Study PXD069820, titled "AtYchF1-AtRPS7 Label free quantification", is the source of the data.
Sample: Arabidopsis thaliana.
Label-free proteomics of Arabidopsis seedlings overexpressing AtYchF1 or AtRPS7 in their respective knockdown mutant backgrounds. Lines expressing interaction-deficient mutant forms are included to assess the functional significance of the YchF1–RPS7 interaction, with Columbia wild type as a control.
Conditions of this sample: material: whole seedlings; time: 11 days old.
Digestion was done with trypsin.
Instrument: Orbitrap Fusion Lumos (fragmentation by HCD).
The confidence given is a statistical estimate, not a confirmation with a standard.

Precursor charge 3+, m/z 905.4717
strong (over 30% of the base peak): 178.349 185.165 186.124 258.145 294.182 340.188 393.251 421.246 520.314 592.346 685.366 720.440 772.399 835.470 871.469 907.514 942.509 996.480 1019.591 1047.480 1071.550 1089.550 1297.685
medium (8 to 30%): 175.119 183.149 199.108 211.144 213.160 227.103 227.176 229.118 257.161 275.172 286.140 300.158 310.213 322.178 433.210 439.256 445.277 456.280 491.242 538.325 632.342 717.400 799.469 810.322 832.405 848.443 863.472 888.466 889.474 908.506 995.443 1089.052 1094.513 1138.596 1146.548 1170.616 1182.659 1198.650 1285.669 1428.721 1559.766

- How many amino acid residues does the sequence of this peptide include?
  Peptide length = 24 residues.

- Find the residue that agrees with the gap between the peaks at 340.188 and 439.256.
  Delta = 99.068; match: valine (V) (residue mass 99.068).

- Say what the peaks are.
  * 183.149 = internal PL-CO
* 185.165 = internal LV-CO
* 186.124 = internal GK
* 199.108 = a2
* 211.144 = internal PL
* 213.160 = internal LV
* 227.103 = b2
* 257.161 = y2-H2O
* 258.145 = y2-NH3
* 275.172 = y2
* 286.140 = internal PST
* 300.158 = internal LAD
* 310.213 = internal PLV
* 322.178 = b3-H2O
* 340.188 = b3
* 421.246 = b4-H2O
* 433.210 = internal PSTF
* 439.256 = b4
* 445.277 = y4
* 520.314 = b5-H2O
* 538.325 = b5
* 592.346 = y5
* 720.440 = y6
* 835.470 = y7
* 889.474 = y8-NH3
* 996.480 = y17 2+
* 1019.591 = y9
* 1089.052 = y19 2+
* 1089.550 = y19 2+ 13C
* 1182.659 = y10
* 1297.685 = y11
* 1428.721 = y12
* 1559.766 = y13

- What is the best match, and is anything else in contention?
  EPLVVGKPSTFMMDYLADKFGIQK
Certainty: 99%

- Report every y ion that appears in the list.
  y2, y4, y5, y6, y7, y9, y10, y11, y12, y13, y17 and y19.